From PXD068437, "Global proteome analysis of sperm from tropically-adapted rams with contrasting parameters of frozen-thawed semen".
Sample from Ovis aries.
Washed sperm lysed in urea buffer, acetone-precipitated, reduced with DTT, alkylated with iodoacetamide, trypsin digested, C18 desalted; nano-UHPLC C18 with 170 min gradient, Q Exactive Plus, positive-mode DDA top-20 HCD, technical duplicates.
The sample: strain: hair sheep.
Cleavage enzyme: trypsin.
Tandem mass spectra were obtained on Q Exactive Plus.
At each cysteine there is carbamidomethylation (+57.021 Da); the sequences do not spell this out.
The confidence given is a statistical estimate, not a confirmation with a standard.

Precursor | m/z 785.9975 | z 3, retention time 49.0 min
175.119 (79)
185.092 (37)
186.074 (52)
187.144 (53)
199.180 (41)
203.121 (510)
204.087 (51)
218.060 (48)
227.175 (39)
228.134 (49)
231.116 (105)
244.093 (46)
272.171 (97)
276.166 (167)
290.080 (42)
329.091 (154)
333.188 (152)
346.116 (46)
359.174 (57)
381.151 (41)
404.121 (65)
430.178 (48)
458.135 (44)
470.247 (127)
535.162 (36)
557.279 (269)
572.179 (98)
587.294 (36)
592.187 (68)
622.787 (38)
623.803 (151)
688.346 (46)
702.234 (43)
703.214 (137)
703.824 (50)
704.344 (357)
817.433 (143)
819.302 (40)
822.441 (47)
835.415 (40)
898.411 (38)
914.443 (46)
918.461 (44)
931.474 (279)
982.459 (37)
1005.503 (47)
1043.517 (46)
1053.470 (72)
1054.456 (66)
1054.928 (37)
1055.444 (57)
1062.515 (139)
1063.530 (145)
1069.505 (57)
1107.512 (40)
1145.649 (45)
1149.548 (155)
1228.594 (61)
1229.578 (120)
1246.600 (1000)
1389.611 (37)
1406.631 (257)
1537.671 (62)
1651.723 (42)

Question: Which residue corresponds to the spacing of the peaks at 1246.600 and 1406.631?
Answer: Between the peaks lies a gap of 160.031, matching cysteine (C) with carbamidomethylation, for which the residue mass is 160.031.

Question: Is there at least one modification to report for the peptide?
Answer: Modifications to report: none.

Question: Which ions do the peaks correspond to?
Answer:
175.119  y1 +R
276.166  y2 +T
333.188  y3 +G
470.247  y4 +H
557.279  y5 +S
704.344  y6 +F
817.433  y7 +L
931.474  y8 +N
1062.515  y9 +M
1149.548  y10 +S
1246.600  y11 +P
623.803  y11(2+)
1406.631  y12 +C
703.824  y12(2+)
1537.671  y13 +M
1651.723  y14 +N
231.116  b2 +MV
359.174  b3 +Q
914.443  y8-NH3
1228.594  y11-H2O
1229.578  y11-NH3
1389.611  y12-NH3
1054.928  y18-NH3(2+)
203.121  a2
185.092  int. PS
218.060  int. GC
228.134  int. VQ
244.093  int. EN
290.080  int. CE
346.116  int. QGC
404.121  int. CEN
430.178  int. PSMN
535.162  int. CENM

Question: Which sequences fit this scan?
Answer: MVQGCENMCPSMNLFSHGTR, almost certain

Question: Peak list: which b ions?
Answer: b2 and b3.

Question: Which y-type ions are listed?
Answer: y1, y2, y3, y4, y5, y6, y7, y8, y9, y10, y11, y12, y13 and y14.

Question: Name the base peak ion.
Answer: The peak at m/z 1246.600 belongs to y11, i.e. the last 11 residues (PSMNLFSHGTR), charge 1+.

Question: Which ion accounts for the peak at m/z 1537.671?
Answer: The identity of the m/z 1537.671 peak is y13: the last 13 residues (MCPSMNLFSHGTR), charge 1+.